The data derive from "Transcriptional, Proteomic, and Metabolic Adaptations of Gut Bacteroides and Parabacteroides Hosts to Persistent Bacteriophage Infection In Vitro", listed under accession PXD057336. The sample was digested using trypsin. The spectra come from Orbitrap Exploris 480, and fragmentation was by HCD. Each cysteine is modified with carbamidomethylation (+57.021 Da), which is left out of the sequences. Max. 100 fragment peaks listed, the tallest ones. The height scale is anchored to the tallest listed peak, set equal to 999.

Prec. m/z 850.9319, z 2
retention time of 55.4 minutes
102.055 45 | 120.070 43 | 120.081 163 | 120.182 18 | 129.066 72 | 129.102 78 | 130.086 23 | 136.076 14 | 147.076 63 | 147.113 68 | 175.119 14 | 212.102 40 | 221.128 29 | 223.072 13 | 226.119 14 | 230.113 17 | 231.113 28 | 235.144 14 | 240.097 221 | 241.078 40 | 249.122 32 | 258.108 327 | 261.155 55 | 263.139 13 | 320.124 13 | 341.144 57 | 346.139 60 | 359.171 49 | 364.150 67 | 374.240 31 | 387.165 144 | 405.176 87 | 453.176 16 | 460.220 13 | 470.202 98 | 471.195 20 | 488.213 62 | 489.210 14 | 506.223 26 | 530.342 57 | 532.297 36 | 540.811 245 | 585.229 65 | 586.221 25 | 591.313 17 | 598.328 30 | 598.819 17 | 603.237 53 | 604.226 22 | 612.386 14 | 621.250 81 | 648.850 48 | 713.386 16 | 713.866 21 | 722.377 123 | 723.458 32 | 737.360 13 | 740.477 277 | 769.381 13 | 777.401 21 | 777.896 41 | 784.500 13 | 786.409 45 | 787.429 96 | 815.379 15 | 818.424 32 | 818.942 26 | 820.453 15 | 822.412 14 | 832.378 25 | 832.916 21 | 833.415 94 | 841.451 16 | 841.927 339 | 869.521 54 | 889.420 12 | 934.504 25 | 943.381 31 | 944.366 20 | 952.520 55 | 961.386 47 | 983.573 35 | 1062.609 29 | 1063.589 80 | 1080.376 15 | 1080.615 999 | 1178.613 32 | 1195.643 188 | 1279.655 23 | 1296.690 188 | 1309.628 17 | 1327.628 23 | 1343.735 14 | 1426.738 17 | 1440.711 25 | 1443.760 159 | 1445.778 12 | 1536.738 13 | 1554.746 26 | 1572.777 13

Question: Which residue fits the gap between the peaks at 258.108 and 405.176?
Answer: gap=147.068; residue=phenylalanine (F); residue mass=147.068

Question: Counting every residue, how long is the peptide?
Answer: Length: 14 residues.

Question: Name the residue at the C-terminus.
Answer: K, lysine.

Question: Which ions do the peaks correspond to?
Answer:
y1: 147.113
y2: 261.155
y3: 374.240
y4: 530.342
y6: 740.477
y7: 869.521
y9: 1080.615
y9^2: 540.811
y10: 1195.643
y10^2: 598.328
y11: 1296.690
y11^2: 648.850
y12: 1443.760
y12^2: 722.377
y13^2: 786.409
b2: 258.108
b3: 405.176
b4: 506.223
b5: 621.250
b8: 961.386
b11: 1327.628
b12: 1440.711
b13: 1554.746
y1-H2O: 129.102
y1-NH3: 130.086
y6-NH3: 723.458
y9-H2O: 1062.609
y9-NH3: 1063.589
y9-NH3^2: 532.297
y10-NH3: 1178.613
y11-NH3: 1279.655
y12-NH3: 1426.738
y12-NH3^2: 713.866
y13-H2O^2: 777.401
b2-H2O: 240.097
b2-NH3: 241.078
b3-H2O: 387.165
b4-H2O: 488.213
b5-H2O: 603.237
b5-NH3: 604.226
b8-H2O: 943.381
b8-NH3: 944.366
b13-H2O: 1536.738
a1: 102.055
a2: 230.113
parent-H2O^2: 841.927
internal PN: 212.102
internal FT-CO: 221.128
internal FT-H2O: 231.113
internal FT: 249.122
internal PNE: 341.144
internal FTD-H2O: 346.139
internal FTD: 364.150
immonium F: 120.081

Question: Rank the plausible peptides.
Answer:
* EQFTDPNEPIRLNK, probability 99%

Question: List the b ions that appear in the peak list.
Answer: b2, b3, b4, b5, b8, b11, b12 and b13.